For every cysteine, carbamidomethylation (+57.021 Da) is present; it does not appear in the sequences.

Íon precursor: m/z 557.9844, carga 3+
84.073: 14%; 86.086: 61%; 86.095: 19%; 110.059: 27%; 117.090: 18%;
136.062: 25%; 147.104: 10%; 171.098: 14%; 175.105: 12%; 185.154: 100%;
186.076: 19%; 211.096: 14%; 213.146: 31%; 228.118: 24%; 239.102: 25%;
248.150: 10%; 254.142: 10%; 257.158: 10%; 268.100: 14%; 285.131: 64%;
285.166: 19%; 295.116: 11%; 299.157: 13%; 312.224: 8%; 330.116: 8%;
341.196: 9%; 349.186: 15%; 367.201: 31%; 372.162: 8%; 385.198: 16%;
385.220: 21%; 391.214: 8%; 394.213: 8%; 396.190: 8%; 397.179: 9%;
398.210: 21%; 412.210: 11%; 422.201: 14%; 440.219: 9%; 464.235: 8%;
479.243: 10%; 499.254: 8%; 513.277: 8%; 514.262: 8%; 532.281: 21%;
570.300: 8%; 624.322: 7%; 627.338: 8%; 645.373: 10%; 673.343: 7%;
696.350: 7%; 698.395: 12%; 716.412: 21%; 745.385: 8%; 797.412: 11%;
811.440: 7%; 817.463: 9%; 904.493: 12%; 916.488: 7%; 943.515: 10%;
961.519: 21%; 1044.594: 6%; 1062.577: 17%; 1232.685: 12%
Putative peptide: VIVQGITGSTALFHTK (0.99)
PTMs: none | Molecular formula: C76H126N20O22 | Calculated mass: 1670.9356 Da | Precursor mass error: -2.5 ppm | Bond coverage: 10 of 15 | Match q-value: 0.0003 | Source protein: Succinate--CoA ligase [ADP-forming] subunit alpha (sucD, P80865) | Residues: 11-26 | Order taken from the database: V1-V3, G5-I6, H14-K16
What each peak is: 86.10 [Imm-L/I] | 312.22 [b3] | 385.22 [y3] | 532.28 [y4] | 645.37 [y5] | 698.40 [y6-H2O] | 716.41 [y6] | 817.46 [y7] | 904.49 [y8] | 943.52 [y9-H2O] | 961.52 [y9] | 1062.58 [y10] | 1232.69 [y12]

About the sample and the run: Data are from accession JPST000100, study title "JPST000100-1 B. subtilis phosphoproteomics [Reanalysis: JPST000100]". Organism: Bacillus subtilis. Conditions of this sample: extract: phosphopeptide enrichment. Proteolysis was carried out with trypsin. The measurements were made on TripleTOF 5600.